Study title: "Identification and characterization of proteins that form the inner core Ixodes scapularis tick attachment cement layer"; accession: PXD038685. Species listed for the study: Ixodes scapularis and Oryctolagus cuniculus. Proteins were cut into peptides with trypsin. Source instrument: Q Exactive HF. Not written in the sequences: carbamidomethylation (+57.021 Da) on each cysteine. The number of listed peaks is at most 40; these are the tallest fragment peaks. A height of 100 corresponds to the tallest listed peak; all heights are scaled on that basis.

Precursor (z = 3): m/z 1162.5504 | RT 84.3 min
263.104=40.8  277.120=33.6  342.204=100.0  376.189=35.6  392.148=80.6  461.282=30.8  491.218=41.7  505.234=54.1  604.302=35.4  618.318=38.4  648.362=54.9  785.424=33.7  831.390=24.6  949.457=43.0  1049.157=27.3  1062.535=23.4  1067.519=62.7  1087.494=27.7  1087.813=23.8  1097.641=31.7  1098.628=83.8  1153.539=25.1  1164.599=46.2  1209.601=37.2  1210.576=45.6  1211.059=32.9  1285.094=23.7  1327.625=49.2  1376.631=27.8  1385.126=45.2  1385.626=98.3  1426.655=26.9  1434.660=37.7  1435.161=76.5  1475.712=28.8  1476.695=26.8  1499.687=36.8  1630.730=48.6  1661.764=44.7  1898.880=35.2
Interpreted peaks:
y6 648.362
y7 785.424
y9 1062.535
y10 1209.601
y12 1475.712
y14 1661.764
y14++ 831.390
y16++ 949.457
y18++ 1067.519
y20++ 1153.539
y21++ 1210.576
y23++ 1327.625
y24++ 1385.126
y25++ 1434.660
b3 342.204
b5 618.318
y24-NH3++ 1376.631
internal-DF 263.104
internal-FE 277.120
internal-IDF 376.189
internal-DFE 392.148
internal-DFEV 491.218
internal-IDFE 505.234
y24++ M+1 1385.626
y25++ M+1 1435.161
Best candidate: IIDFEVDSFNGDHVHVGEHEFNYHSTEALK
Probability: 90%
Modified residues: none; Chemical formula: C156H221N41O51; Precursor error: +9.6 ppm; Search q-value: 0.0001